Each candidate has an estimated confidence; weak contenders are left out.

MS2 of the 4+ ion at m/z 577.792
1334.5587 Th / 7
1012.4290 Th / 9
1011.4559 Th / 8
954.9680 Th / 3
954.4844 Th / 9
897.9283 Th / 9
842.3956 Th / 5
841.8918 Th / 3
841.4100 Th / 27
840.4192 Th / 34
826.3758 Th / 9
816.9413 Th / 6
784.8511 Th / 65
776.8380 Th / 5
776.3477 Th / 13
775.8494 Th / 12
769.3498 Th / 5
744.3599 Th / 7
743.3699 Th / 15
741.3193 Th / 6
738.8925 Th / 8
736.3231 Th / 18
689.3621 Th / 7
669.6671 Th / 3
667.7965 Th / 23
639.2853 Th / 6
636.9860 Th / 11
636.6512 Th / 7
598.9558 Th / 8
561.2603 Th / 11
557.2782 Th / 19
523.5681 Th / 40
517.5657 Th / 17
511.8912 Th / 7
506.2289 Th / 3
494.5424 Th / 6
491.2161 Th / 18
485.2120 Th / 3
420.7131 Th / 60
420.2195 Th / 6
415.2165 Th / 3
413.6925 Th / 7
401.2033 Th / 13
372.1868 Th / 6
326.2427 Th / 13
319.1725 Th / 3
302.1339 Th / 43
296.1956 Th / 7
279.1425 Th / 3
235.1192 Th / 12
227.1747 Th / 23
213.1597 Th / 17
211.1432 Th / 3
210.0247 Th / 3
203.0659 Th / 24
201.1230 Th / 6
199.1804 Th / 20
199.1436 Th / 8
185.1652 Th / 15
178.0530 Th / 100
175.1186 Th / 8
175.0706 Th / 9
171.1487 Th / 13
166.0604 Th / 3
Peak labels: 175.12 [y1 +R]; 319.17 [y3 +SG]; 420.22 [y4 +T]; 557.28 [y5 +H]; 279.14 [y5²⁺]; 769.35 [y7 +PD]; 826.38 [y8 +G]; 413.69 [y8²⁺]; 1011.46 [y10 +GQ]; 506.23 [y10²⁺]; 639.29 [y12²⁺ +HE]; 1334.56 [y13 +G]; 667.80 [y13²⁺]; 736.32 [y14²⁺ +H]; 491.22 [y14³⁺]; 784.85 [y15²⁺ +P]; 523.57 [y15³⁺]; 561.26 [y16³⁺ +L]; 897.93 [y17²⁺ +L]; 598.96 [y17³⁺]; 954.48 [y18²⁺ +L]; 636.65 [y18³⁺]; 669.67 [y19³⁺ +V]; 203.07 [b2 +SD]; 302.13 [b3 +V]; 401.20 [b4 +V]; 775.85 [y15-H2O²⁺]; 776.35 [y15-NH3²⁺]; 175.07 [a2]; 171.15 [int(VV-CO)]; 185.17 [int(VL-CO)]; 199.14 [int(VV)]; 199.18 [int(LL-CO)]; 211.14 [int(LP)]; 213.16 [int(VL)]; 227.17 [int(LL)]; 235.12 [int(PH)]; 326.24 [int(VLL)]; 636.99 [y18³⁺ 13C]
Top hit: SDVVLLLPHGHEGQGPDHTSGR
Reliability: 99%
Lower-ranked matches: none close
Mods: none | Molecular formula: C98H154N32O33 | Calculated monoisotopic mass: 2307.1356 Da | Bond coverage: 16 of 21 | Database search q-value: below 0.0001 | Observed mass: 2307.139 Da | Order taken from the database: S1-D2, H11-E12, G13-Q14, P16-D17, S20-G21

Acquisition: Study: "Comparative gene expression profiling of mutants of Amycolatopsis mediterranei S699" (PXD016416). Organism of origin: Amycolatopsis mediterranei S699. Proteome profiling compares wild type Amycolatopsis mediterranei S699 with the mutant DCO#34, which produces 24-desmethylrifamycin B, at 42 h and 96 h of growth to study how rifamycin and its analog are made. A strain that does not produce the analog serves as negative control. Cells lysed in SDS/DTT buffer with heat-freeze cycles and bead beating, acetone/TCA precipitation, trypsin digestion (in-solution or in-gel), nanoLC C18 reversed-phase with data-dependent MS/MS on an Orbitrap. Recorded for this sample: material: cells. Digestion was done with trypsin. MS instrument: Q Exactive.